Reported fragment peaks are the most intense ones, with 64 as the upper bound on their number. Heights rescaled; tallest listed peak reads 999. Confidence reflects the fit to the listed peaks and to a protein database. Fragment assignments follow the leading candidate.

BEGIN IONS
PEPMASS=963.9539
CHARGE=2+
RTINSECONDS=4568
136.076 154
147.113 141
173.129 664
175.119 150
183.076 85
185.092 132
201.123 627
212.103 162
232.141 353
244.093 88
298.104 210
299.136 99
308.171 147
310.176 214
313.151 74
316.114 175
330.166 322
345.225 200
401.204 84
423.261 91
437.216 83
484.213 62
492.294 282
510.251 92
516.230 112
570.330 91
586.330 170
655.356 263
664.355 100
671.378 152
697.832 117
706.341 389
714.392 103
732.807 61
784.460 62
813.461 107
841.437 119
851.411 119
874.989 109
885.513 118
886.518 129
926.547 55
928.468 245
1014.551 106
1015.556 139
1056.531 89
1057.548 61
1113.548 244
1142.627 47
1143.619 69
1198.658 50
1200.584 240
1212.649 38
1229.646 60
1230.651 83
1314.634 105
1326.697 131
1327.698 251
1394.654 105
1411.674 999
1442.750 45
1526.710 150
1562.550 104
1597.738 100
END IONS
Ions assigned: 175.119 [y1], 232.141 [y2], 345.225 [y3], 492.294 [y4], 655.356 [y5], 841.437 [y6], 928.468 [y7], 1056.531 [y8], 1113.548 [y9], 1200.584 [y10], 1314.634 [y11], 1411.674 [y12], 706.341 [y12++], 1526.710 [y13], 1597.738 [y14], 201.123 [b2], 330.166 [b3], 401.204 [b4], 516.230 [b5], 1394.654 [y12-NH3], 697.832 [y12-NH3++], 173.129 [a2], 212.103 [int PN], 298.104 [int EAD-H2O], 299.136 [int PNS], 316.114 [int EAD], 484.213 [int PNSGQ], 136.076 [immonium Y]
Best hit: SLEADPNSGQSWYFLGR 99%
Mods: none
Formula: C86H123N23O28
Calculated monoisotopic mass: 1925.8908 Da
Mass error: +1.3 ppm
Explained intensity: 65%
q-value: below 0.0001
Protein: Lysine-specific demethylase 6A (Kdm6a, O70546)
Residues: 278-294
Order taken from the database: S1-L2

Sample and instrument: The sample derives from Mus musculus. Experimental condition: material: nuclear extract; extract: GFP-trap immunoprecipitate. Digestion of the proteins employed trypsin. Fragmentation by HCD; spectra measured on Q Exactive HF-X.